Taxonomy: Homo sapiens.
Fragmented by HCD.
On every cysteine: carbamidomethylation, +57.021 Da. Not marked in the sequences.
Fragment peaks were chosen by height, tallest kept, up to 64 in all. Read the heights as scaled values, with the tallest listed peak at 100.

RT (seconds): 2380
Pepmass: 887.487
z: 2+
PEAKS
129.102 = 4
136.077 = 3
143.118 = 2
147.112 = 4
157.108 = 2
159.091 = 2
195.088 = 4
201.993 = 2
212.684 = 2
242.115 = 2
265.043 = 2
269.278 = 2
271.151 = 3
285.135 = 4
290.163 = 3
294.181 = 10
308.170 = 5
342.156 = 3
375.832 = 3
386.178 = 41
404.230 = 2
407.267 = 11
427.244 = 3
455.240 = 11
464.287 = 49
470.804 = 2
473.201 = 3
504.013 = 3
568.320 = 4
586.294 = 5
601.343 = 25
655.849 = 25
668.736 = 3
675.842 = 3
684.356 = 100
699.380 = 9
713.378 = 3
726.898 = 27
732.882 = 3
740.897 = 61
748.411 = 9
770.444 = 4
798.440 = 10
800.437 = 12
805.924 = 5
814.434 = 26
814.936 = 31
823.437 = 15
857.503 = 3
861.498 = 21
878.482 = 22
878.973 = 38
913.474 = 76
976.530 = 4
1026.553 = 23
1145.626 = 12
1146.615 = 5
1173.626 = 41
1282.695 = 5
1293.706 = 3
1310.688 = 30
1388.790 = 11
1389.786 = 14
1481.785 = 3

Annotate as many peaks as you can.
129.102 [y1-H2O+]; 147.112 [y1+]; 195.088 [internal HG]; 271.151 [b2+]; 285.135 [internal FH]; 294.181 [y2+]; 308.170 [internal HGL]; 342.156 [internal FHG]; 386.178 [b3+]; 407.267 [y3+]; 455.240 [internal IFHG]; 464.287 [y4+]; 586.294 [b5+]; 601.343 [y5+]; 655.849 [b11++]; 675.842 [b12-NH3++]; 684.356 [b12++]; 699.380 [b6+]; 740.897 [b13++]; 748.411 [y6+]; 798.440 [b7+]; 800.437 [y14-H2O++]; 805.924 [b14-NH3++]; 814.434 [b14++]; 814.936 [b14++ 13C]; 861.498 [y7+]; 878.482 [parent-H2O++]; 878.973 [parent-NH3++]; 913.474 [b8+]; 976.530 [y8+]; 1026.553 [b9+]; 1145.626 [a10+]; 1173.626 [b10+]; 1282.695 [a11+]; 1310.688 [b11+]; 1388.790 [y12+]; 1389.786 [y12+ 13C]

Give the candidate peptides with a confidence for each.
1. RNDSIIVDIFHGLFK: 99%

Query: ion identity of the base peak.
The ion observed at m/z 684.356 is b12++. It represents the first 12 residues (RNDSIIVDIFHG), charge 2+.